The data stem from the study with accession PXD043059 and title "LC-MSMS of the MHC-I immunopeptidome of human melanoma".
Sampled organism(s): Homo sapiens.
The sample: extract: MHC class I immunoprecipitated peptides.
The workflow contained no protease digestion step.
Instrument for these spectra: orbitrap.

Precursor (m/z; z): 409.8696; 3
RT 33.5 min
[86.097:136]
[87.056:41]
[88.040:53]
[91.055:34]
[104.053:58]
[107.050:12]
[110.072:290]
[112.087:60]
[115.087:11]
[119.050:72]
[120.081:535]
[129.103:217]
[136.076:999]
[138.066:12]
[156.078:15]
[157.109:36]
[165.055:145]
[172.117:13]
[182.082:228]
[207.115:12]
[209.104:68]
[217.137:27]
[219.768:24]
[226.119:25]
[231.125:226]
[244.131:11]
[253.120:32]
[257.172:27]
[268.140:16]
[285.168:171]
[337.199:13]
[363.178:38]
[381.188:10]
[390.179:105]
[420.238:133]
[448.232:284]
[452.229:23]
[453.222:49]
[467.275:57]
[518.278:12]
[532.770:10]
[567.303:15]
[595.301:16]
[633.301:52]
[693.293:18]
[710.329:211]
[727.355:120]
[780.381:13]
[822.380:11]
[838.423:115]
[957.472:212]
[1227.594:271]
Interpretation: RQYFDKHAY (near certain)
Mods: none
Monoisotopic mass: 1226.5833 Da
Backbone bonds with an ion: 7 of 8
Order taken from the database: R1-Q2
Labelled peaks: 182.082 is y1 | 253.120 is y2 | 390.179 is y3 | 518.278 is y4 | 633.301 is y5 | 285.168 is b2 | 448.232 is b3 | 595.301 is b4 | 710.329 is b5 | 838.423 is b6 | 268.140 is b2-NH3 | 957.472 is b7-H2O | 257.172 is a2 | 420.238 is a3 | 567.303 is a4 | 1227.594 is prec | 209.104 is internal HA | 244.131 is internal DK | 337.199 is internal KHA | 381.188 is internal DKH | 452.229 is internal DKHA | 88.040 is D immonium | 110.072 is H immonium | 112.087 is R-NH3 immonium | 120.081 is F immonium | 136.076 is Y immonium